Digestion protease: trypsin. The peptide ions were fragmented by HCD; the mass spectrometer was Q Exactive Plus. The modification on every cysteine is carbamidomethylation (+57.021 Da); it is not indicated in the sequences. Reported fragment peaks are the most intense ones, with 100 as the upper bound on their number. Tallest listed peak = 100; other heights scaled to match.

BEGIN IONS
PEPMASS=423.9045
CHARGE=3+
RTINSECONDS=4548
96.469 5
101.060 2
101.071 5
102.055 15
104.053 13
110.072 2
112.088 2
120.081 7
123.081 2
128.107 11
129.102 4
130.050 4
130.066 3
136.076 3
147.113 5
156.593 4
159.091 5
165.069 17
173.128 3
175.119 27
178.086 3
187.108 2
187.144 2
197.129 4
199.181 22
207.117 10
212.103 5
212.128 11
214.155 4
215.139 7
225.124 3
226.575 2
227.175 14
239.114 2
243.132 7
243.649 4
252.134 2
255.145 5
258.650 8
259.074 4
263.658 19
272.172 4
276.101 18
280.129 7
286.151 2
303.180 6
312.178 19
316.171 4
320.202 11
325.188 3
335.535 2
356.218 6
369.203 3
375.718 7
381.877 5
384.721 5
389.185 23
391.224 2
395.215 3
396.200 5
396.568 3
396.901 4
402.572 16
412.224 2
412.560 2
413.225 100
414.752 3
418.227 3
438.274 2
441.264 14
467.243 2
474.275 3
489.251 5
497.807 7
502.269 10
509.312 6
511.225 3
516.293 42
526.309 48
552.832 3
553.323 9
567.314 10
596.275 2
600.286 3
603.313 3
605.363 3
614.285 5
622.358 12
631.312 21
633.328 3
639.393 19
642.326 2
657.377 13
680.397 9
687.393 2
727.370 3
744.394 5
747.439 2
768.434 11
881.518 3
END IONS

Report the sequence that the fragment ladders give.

Precursor: m/z 423.9045; charge: 3+; neutral mass: 1268.692 Da.

y series (read from the C-terminus; start 19.018, water plus a proton):
y1 175.119: +156.101 = R
y2 312.178: +137.059 = H
y3 413.225: +101.047 = T
y4 526.309: +113.084 = L/I
y5 639.393: +113.084 = L/I
y6 768.434: +129.041 = E
y7 881.518: +113.084 = L/I
Spacing between the final y ion and MH+: 388.18 = a gap, not read here

The b series is read from the N-terminus and starts from a proton (1.007):
b2 276.101: +275.094 = a gap that could be M(+15.99) + Q
b3 389.185: +113.084 = L/I
b4 502.269: +113.084 = L/I
b5 631.312: +129.043 = E
b6 744.394: +113.082 = L/I

So far the sequence reads <gap 275.094>LLELLTHR, with masses in place of the unread parts. L = Leu or Ile.

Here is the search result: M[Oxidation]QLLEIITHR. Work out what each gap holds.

275.094 = M[Oxidation]Q (calculated 275.094)
The peptide's calculated mass is 1268.691 Da.

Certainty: 0.99
Peak identities: 101.071: immonium Q; 102.055: immonium E; 104.053: immonium M; 110.072: immonium H; 112.088: immonium R-NH3; 156.593: y2++; 175.119: y1+; 187.144: internal-IT-CO; 197.129: internal-IT-H2O; 199.181: internal-LL-CO; 207.117: y3++; 212.103: b2-CH4SO+; 215.139: internal-IT; 225.124: internal-LE-H2O; 227.175: internal-LL; 239.114: internal-TH; 243.132: internal-LE; 255.145: y4-NH3++; 259.074: b2-NH3+; 263.658: y4++; 276.101: b2+; 312.178: y2+; 320.202: y5++; 325.188: b3-CH4SO+; 356.218: internal-LLE; 375.718: y6-H2O++; 384.721: y6++; 389.185: b3+; 395.215: y3-H2O+; 396.200: y3-NH3+; 402.572: prec-CH4SO+++; 413.225: y3+; 418.227: prec-NH3+++; 438.274: b4-CH4SO+; 441.264: y7++; 474.275: a4+; 497.807: y8++; 502.269: b4+; 526.309: y4+; 552.832: y9-H2O++; 553.323: y9-NH3++; 567.314: b5-CH4SO+; 603.313: a5+; 614.285: b5-NH3+; 631.312: b5+; 639.393: y5+; 680.397: b6-CH4SO+; 727.370: b6-NH3+; 744.394: b6+; 768.434: y6+; 881.518: y7+